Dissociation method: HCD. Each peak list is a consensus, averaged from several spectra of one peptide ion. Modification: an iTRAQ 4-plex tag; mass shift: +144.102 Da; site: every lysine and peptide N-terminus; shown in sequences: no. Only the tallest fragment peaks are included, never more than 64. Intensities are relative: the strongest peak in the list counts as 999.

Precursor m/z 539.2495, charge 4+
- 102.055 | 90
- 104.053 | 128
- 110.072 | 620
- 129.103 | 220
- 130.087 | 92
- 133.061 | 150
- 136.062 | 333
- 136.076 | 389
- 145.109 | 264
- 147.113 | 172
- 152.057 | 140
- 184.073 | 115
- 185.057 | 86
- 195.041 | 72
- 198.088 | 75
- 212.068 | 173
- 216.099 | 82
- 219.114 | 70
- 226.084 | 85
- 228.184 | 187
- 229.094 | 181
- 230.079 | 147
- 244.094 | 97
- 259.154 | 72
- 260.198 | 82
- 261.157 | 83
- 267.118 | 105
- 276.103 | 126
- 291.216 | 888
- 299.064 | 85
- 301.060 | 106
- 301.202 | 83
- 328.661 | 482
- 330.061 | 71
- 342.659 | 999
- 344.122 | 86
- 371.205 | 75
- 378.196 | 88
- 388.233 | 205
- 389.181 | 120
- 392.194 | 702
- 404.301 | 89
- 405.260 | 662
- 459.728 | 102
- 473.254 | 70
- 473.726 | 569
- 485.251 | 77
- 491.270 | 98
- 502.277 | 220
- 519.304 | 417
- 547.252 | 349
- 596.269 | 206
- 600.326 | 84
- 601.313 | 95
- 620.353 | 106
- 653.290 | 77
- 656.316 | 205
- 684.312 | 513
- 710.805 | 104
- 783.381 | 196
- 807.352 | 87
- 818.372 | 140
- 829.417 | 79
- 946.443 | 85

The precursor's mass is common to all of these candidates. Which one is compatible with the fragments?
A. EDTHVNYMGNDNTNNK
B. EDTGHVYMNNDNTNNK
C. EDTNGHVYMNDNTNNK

Candidate B. Series b and y, matched ions: 9 for A, 15 for B and 9 for C.

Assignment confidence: 99%
Ions assigned: 102.055 = imm. E; 104.053 = imm. M; 110.072 = imm. H; 136.076 = imm. Y; 145.109 = intact tag; 198.088 = int(NT-H2O); 216.099 = int(NT); 229.094 = int(NN); 230.079 = int(ND); 291.216 = y(1); 342.659 = b(5) 2+; 344.122 = int(NND); 388.233 = y(2)-NH3; 389.181 = b(2); 392.194 = b(6) 2+; 405.260 = y(2); 473.726 = b(7) 2+; 502.277 = y(3)-NH3; 519.304 = y(3); 547.252 = b(4); 596.269 = b(9) 2+; 620.353 = y(4); 653.290 = b(10) 2+; 656.316 = a(5); 684.312 = b(5); 710.805 = b(11) 2+; 783.381 = b(6); 946.443 = b(7)